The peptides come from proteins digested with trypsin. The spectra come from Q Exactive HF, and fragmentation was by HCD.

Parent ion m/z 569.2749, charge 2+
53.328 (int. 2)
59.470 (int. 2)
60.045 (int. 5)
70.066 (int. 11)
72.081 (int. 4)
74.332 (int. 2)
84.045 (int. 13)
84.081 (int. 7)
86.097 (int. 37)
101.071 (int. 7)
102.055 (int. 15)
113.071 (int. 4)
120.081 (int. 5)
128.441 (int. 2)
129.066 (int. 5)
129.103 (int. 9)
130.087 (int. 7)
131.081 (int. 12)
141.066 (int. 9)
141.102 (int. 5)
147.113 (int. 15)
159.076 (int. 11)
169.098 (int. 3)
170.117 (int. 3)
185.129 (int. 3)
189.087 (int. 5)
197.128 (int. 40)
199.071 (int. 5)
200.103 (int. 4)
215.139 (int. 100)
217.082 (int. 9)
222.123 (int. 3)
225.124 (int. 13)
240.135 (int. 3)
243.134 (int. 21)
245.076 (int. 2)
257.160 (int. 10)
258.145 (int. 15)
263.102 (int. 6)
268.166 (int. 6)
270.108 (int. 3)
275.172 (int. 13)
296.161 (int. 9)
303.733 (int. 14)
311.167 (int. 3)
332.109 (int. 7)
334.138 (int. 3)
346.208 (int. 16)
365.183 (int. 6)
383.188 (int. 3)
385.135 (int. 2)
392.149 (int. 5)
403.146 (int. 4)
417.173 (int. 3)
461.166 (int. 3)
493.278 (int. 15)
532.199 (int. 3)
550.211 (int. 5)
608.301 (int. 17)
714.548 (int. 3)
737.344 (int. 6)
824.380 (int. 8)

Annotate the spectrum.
[(147.113, "y1"), (275.172, "y2"), (346.208, "y3"), (493.278, "y4"), (608.301, "y5"), (737.344, "y6"), (824.380, "y7"), (243.134, "b2"), (129.103, "y1-H2O"), (130.087, "y1-NH3"), (257.160, "y2-H2O"), (258.145, "y2-NH3"), (225.124, "b2-H2O"), (296.161, "b3-H2O"), (383.188, "b4-H2O"), (102.055, "a1"), (215.139, "a2"), (131.081, "internal AS-CO"), (141.066, "internal AS-H2O"), (159.076, "internal AS"), (185.129, "internal LA"), (189.087, "internal SE-CO"), (199.071, "internal SE-H2O"), (200.103, "internal AQ"), (217.082, "internal SE"), (245.076, "internal ED"), (263.102, "internal DF"), (332.109, "internal SED"), (334.138, "internal DFA"), (403.146, "internal ASED"), (60.045, "immonium S"), (84.045, "immonium E-H2O"), (84.081, "immonium K-NH3"), (86.097, "immonium L/I"), (101.071, "immonium Q"), (120.081, "immonium F")]

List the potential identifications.
ELASEDFAQK
How sure: very strong